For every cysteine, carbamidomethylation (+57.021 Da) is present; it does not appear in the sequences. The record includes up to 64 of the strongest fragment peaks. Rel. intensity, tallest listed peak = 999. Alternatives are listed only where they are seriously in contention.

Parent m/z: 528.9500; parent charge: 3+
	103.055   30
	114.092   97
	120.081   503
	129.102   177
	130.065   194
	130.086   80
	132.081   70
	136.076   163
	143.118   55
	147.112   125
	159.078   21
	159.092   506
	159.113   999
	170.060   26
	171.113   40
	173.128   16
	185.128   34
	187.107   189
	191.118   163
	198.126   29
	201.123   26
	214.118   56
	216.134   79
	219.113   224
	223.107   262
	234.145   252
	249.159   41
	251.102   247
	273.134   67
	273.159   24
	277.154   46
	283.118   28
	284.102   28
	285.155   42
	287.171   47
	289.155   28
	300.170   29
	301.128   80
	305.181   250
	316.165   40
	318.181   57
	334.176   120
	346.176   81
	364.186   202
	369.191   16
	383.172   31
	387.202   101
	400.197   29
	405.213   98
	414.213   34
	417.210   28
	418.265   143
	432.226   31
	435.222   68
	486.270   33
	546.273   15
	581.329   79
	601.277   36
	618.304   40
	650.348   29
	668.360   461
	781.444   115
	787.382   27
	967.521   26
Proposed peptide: SVFAVNWISYLASK 99%
Chemical formula: C76H113N17O20
Peaks accounted for:
m/z 120.081: immonium F
m/z 129.102: y1-H2O
m/z 130.086: y1-NH3
m/z 136.076: immonium Y
m/z 143.118: internal-AV-CO
m/z 147.112: y1
m/z 159.078: internal-AS
m/z 159.092: immonium W
m/z 159.113: a2
m/z 171.113: internal-AV
m/z 185.128: internal-LA
m/z 187.107: b2
m/z 191.118: internal-FA-CO
m/z 201.123: y4-NH3(2+)
m/z 214.118: internal-VN
m/z 216.134: y2-H2O
m/z 219.113: internal-FA
m/z 223.107: internal-SY-CO
m/z 234.145: y2
m/z 249.159: internal-YL-CO
m/z 251.102: internal-SY
m/z 273.134: internal-NW-CO
m/z 277.154: internal-YL
m/z 285.155: internal-AVN
m/z 287.171: y3-H2O
m/z 300.170: internal-WI
m/z 301.128: internal-NW
m/z 305.181: y3
m/z 316.165: b3-H2O
m/z 318.181: internal-VFA
m/z 334.176: b3
m/z 346.176: internal-ISY-H2O
m/z 364.186: internal-ISY
m/z 387.202: b4-H2O
m/z 400.197: internal-VNW
m/z 405.213: b4
m/z 414.213: internal-NWI
m/z 418.265: y4
m/z 432.226: internal-FAVN
m/z 435.222: internal-SYLA
m/z 486.270: b5-H2O
m/z 581.329: y5
m/z 650.348: y6-H2O
m/z 668.360: y6
m/z 781.444: y7
m/z 787.382: b7-NH3
m/z 967.521: y8

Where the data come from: Origin (species): Homo sapiens. Cells fractionated into secreted, cytoplasmic and nuclear fractions; proteins digested for bottom-up data-dependent LC-MS/MS on a Q Exactive Orbitrap; MaxQuant label-free quantification. Conditions of this sample: material: primary fibroblasts; treatment: untreated control; extract: cytoplasmic fraction; method: LC-MS/MS data-dependent, Q Exactive, label-free. The protein sample was treated with trypsin for digestion. How were the ions fragmented? By HCD.